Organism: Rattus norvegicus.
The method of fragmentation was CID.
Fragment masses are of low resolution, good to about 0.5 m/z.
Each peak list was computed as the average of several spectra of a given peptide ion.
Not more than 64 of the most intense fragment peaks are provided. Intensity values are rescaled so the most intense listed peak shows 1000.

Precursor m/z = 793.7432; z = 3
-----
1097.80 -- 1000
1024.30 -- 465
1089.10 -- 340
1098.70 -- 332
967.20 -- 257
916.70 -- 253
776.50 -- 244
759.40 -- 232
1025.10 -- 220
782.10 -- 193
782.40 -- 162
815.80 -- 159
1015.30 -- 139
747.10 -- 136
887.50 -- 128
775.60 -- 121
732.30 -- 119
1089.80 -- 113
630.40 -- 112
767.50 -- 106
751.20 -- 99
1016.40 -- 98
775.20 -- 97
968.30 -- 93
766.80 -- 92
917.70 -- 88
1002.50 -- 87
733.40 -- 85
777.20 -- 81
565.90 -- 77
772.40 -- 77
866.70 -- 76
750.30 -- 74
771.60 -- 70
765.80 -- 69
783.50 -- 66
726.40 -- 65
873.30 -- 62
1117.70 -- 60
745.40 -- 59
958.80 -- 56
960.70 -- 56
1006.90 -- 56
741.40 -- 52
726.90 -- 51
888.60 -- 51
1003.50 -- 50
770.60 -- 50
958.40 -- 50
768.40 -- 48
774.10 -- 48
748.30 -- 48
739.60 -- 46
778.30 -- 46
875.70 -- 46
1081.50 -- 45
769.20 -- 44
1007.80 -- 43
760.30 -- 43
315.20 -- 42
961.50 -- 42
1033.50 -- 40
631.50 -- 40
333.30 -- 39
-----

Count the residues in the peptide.
The peptide has 22 residues.

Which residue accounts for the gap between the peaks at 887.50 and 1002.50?
The gap amounts to 115.00; the matching residue is aspartate (D) at residue mass 115.03.

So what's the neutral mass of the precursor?
2378.208 Da = 3 × (m/z − 1.00728).

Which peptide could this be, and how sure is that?
GKFNTSDVSAIEKDKEGIQNAK - very high

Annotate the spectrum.
630.40 is y6 | 759.40 is y7 | 887.50 is y8 | 1002.50 is y9 | 815.80 is y15++ | 916.70 is y17++ | 967.20 is y18++ | 1024.30 is y19++ | 1097.80 is y20++ | 333.30 is b3 | 750.30 is b7 | 747.10 is b14++ | 875.70 is b16++ | 960.70 is b18++ | 1081.50 is b20++ | 741.40 is y7-H2O | 732.30 is b7-H2O or y20+++ | 631.50 is y6 isotope | 760.30 is y7 isotope | 888.60 is y8 isotope | 1003.50 is y9 isotope

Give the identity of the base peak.
The peak at m/z 1097.80 is y20++: the last 20 residues (FNTSDVSAIEKDKEGIQNAK), charge 2+.

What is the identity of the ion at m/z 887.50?
m/z 887.50 is labelled y8, which refers to the last 8 residues (KEGIQNAK), charge 1+.